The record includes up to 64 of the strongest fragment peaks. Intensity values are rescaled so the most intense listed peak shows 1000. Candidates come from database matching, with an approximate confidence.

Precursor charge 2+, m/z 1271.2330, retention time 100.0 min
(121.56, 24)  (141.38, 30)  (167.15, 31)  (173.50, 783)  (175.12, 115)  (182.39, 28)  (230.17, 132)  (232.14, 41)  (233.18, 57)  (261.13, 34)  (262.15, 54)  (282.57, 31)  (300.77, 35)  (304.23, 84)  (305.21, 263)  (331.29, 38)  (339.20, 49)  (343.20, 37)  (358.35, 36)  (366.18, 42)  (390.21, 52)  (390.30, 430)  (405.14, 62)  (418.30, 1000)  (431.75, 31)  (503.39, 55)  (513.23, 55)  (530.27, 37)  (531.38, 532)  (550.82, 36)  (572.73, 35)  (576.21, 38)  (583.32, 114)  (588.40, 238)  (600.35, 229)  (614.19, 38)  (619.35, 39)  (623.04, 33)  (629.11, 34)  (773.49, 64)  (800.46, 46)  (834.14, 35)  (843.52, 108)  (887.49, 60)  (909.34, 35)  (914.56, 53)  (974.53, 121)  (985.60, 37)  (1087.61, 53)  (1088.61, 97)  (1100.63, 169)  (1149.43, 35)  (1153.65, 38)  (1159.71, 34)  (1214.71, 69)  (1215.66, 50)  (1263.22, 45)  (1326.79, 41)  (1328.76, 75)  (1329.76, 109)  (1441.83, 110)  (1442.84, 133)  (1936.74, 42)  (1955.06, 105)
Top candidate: [TMTpro]-LLGPSAAADILQLSSSLPLQSR
Posterior probability: 99%
Modified residues: a TMTpro tag on the N-terminus; Elemental formula: C106[13C]7H194N28[15N]2O35; Stretches of unproven order: P4-A6, S16-L17, P18-L19
Ion assignments:
175.12  y1
262.15  y2
390.21  y3
600.35  y5
800.46  y7
887.49  y8
974.53  y9
1087.61  y10
1215.66  y11
1328.76  y12
1441.83  y13
418.30  b1
531.38  b2
588.40  b3
843.52  b6
914.56  b7
985.60  b8
1100.63  b9
1326.79  b11
583.32  y5-17
390.30  a1
503.39  a2
339.20  PLQ internal
513.23  PSAAAD internal
305.21  tag ion
1329.76  y12 M+1
1442.84  y13 M+1

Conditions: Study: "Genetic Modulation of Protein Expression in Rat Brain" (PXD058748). Organism: Rattus norvegicus. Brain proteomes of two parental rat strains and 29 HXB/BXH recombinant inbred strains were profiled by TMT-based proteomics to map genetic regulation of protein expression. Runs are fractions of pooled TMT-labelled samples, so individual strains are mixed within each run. The sample: material: whole brain. enzyme=trypsin. MS/MS on Orbitrap Fusion, fragmentation by HCD.